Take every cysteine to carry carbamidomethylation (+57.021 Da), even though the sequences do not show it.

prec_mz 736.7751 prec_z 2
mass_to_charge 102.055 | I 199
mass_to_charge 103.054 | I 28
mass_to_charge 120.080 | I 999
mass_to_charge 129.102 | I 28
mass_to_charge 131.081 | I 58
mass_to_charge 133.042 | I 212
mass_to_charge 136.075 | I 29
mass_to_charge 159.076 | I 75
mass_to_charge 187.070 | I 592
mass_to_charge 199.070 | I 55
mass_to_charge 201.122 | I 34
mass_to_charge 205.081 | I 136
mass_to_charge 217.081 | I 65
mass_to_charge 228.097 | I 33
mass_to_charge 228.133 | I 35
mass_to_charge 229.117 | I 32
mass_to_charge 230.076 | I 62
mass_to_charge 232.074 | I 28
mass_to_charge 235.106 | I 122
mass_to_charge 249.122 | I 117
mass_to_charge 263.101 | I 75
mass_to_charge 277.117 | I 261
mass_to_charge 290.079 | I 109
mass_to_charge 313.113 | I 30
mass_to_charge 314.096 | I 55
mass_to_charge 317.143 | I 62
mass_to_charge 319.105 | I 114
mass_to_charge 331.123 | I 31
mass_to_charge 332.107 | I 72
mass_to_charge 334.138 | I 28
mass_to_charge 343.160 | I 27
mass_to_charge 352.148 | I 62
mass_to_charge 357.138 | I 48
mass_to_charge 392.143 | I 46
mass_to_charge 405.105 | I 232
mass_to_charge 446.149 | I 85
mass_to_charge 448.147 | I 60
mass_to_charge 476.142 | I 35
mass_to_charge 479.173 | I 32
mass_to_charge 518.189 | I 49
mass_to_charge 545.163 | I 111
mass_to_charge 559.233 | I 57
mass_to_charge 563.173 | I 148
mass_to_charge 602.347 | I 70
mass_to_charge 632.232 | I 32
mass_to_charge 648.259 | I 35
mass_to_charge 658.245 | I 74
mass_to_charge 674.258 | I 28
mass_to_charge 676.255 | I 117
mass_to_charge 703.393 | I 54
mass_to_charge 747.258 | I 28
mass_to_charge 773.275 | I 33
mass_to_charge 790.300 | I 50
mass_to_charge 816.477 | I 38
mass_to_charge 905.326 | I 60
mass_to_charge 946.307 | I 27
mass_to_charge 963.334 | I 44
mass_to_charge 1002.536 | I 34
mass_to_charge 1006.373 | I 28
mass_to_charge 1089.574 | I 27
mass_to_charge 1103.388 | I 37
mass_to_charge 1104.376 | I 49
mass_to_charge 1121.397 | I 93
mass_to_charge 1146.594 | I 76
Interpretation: SACEDLNDTDFEG (prob. 99%)
Modified residues: only the fixed ones
Calculated mass: 1471.5409 Da
Matched intensity: 87%
Bonds covered: 10 of 12
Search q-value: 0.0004
Observed mass: 1471.536 Da
Termini: one end was not made by the enzyme
Order not shown by the fragments: S1-A2, E12-G13
Peak assignments:
205.081  y2
352.148  y3
159.076  b2
319.105  b3
448.147  b4
563.173  b5
676.255  b6
790.300  b7
905.326  b8
1006.373  b9
1121.397  b10
187.070  y2-H2O
334.138  y3-H2O
545.163  b5-H2O
658.245  b6-H2O
773.275  b7-NH3
1103.388  b10-H2O
1104.376  b10-NH3
131.081  a2
648.259  a6
199.070  DT-H2O internal
201.122  DL-CO internal
217.081  DT internal
228.133  LN internal
229.117  DL internal
230.076  ND internal
232.074  AC internal
235.106  DF-CO internal
249.122  FE-CO internal
263.101  DF internal
277.117  FE internal
290.079  CE internal
313.113  NDT-H2O internal
314.096  DTD-H2O internal
331.123  NDT internal
332.107  DTD internal
343.160  DLN internal
392.143  DFE internal
405.105  CED internal
446.149  NDTD internal
476.142  ACED internal
479.173  DTDF internal
518.189  CEDL internal
102.055  imm(E)
120.080  imm(F)
133.042  imm(C(cam))

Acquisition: The sample derives from Actinia fragacea. The proteins were cleaved with trypsin. Fragment spectra were generated by HCD and measured on Q Exactive HF.